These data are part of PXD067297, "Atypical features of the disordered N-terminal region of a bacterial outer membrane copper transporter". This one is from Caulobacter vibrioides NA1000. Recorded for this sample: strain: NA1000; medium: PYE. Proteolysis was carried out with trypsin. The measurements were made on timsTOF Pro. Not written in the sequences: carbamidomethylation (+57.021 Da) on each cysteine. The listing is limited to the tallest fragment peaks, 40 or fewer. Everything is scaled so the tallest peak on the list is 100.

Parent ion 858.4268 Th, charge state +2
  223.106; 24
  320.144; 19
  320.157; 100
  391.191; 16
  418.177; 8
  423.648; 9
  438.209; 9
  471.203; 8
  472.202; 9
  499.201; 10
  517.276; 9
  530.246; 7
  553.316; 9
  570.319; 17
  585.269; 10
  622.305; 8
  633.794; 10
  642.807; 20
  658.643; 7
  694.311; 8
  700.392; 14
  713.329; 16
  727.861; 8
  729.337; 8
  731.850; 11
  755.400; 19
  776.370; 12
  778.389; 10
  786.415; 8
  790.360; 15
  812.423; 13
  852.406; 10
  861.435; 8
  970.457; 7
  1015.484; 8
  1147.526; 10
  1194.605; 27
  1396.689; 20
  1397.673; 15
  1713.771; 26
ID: AGQVTLNGAGPDLMAPFG
How sure: probable, 90%
Chemical formula: C75H118N20O24S; Matched intensity: 39%; Source protein: Aldehyde dehydrogenase (CCNA_00424, A0A0H3C6U9); Residues: 427-444; Taxon: Caulobacter vibrioides
Assignments: 223.106 is y2; 320.157 is y3; 391.191 is y4; 570.319 is b6; 812.423 is b9; 1194.605 is b13; 1396.689 is b15; 852.406 is b10-NH3